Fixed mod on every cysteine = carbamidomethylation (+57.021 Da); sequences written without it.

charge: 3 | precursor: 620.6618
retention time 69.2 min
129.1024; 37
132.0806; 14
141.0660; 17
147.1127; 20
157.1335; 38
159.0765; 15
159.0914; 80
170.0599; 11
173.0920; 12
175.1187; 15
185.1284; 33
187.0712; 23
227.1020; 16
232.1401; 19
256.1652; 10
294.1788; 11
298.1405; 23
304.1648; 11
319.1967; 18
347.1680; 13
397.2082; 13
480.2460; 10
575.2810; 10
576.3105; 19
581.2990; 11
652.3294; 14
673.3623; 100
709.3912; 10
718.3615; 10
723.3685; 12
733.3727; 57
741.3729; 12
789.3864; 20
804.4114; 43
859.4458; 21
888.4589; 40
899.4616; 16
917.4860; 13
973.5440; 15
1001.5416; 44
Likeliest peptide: LADRFDAVIWPTATQR (prob. 0.99)
Mods: none | Precursor error: -2.9 ppm | Matched intensity: 51% | Backbone bonds with an ion: 7 of 15 | Measured neutral mass: 1858.964 Da | Order taken from the database: L1-A2, D3-A7, T12-Q15
Annotated peaks:
129.1024; 37 n/a
132.0806; 14 n/a
141.0660; 17 n/a
147.1127; 20 n/a
157.1335; 38 a2+
159.0765; 15 AD-CO internal
159.0914; 80 Imm-W
170.0599; 11 n/a
173.0920; 12 TA internal
175.1187; 15 y1+
185.1284; 33 b2+
187.0712; 23 AD internal
227.1020; 16 n/a
232.1401; 19 n/a
256.1652; 10 n/a
294.1788; 11 n/a
298.1405; 23 n/a
304.1648; 11 n/a
319.1967; 18 n/a
347.1680; 13 n/a
397.2082; 13 n/a
480.2460; 10 n/a
575.2810; 10 n/a
576.3105; 19 y5+
581.2990; 11 n/a
652.3294; 14 n/a
673.3623; 100 y6+
709.3912; 10 n/a
718.3615; 10 n/a
723.3685; 12 n/a
733.3727; 57 n/a
741.3729; 12 n/a
789.3864; 20 b7+
804.4114; 43 n/a
859.4458; 21 y7+
888.4589; 40 b8+
899.4616; 16 n/a
917.4860; 13 n/a
973.5440; 15 a9+
1001.5416; 44 b9+

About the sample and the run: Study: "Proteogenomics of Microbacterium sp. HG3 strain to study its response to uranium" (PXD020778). Biological source: Microbacterium sp. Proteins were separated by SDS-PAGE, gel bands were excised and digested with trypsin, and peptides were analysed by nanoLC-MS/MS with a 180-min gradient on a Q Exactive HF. Sample details: strain: HG3. Proteins were digested with trypsin. These spectra were measured on Q Exactive HF.